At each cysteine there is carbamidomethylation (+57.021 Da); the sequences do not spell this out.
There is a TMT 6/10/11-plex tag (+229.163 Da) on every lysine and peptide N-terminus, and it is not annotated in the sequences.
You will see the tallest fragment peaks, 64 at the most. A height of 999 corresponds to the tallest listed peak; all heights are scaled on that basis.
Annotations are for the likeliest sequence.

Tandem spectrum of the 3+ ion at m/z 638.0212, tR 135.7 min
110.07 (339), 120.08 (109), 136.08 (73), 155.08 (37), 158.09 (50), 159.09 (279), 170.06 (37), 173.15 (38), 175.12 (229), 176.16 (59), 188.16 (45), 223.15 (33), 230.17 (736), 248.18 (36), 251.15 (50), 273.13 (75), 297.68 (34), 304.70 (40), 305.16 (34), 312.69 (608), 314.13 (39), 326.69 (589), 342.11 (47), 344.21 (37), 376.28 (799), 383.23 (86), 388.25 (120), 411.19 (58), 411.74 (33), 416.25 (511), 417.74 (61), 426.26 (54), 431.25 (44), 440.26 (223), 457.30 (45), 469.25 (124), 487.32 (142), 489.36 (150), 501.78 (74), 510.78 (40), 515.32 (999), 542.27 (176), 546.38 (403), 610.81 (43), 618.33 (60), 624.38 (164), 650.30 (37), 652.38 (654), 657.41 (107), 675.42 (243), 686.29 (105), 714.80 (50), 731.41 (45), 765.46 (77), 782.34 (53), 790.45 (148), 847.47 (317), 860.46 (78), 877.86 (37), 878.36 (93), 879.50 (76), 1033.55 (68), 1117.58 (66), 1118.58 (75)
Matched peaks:
- 376.28: y1 +K
- 489.36: y2 +L
- 546.38: y3 +G
- 675.42: y4 +E
- 790.45: y5 +D
- 847.47: y6 +G
- 1033.55: y7 +W
- 416.25: b1 +W
- 515.32: b2 +V
- 652.38: b3 +H
- 326.69: b3²⁺
- 765.46: b4 +L
- 383.23: b4²⁺
- 879.50: b5 +N
- 440.26: b5²⁺
- 657.41: y4-H2O
- 431.25: b5-H2O²⁺
- 610.81: b8-NH3²⁺
- 388.25: a1
- 487.32: a2
- 624.38: a3
- 223.15: internal HL-CO
- 251.15: internal HL
- 110.07: H immonium
- 159.09: W immonium
- 230.17: tag ion
Potential peptides: {"WVHLNWGDEGLK": "99%"}
Elemental formula: C84[13C]8H136N20[15N]2O22; Calculated mass: 1911.0409 Da; Bond coverage: 11 of 11; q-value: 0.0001; Measured neutral mass: 1911.042 Da; Residues the ladder does not order: none

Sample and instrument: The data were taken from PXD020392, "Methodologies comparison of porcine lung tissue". This one is from Sus scrofa domesticus. The sample: material: lung tissue; tmt mix: control and hydrogen sulfide inhalation lung samples; fraction: fraction 4. The protein sample was treated with trypsin for digestion. Acquired on Orbitrap Fusion Lumos with HCD.